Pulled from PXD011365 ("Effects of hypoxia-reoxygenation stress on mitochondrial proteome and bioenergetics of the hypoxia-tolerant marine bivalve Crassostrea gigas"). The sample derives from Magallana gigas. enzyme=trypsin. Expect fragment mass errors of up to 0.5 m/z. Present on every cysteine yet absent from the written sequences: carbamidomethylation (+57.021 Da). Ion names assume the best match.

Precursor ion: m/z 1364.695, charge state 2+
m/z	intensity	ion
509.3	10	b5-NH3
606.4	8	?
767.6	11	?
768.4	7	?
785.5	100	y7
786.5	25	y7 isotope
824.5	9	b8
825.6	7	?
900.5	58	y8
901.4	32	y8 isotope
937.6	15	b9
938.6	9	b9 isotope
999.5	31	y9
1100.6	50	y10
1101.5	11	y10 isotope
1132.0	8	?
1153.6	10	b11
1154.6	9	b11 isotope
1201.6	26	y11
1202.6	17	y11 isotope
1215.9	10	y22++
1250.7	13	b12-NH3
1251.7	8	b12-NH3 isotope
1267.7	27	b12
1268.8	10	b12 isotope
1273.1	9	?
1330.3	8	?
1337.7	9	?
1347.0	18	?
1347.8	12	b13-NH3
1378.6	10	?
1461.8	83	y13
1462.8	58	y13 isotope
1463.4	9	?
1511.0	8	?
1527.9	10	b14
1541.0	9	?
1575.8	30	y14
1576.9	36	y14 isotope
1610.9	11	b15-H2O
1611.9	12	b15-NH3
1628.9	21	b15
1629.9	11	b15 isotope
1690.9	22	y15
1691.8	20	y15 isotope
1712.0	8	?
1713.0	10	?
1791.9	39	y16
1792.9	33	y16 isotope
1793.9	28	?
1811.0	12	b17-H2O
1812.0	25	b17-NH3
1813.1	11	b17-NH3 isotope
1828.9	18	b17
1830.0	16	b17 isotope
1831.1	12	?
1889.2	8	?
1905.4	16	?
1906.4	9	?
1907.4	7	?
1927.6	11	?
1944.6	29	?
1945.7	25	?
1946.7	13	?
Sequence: LANQVGLQLTDNPYTTVDPQDIANK (0.99)
Mods: none
Molecular formula: C118H190N32O42
Share of listed intensity explained: 76%
Bonds covered: 11 of 24
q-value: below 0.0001
Protein match: Alpha-actinin, sarcomeric (CGI_10003110, K1RH58)
Organism: Magallana gigas
Neutral mass: 2727.375 Da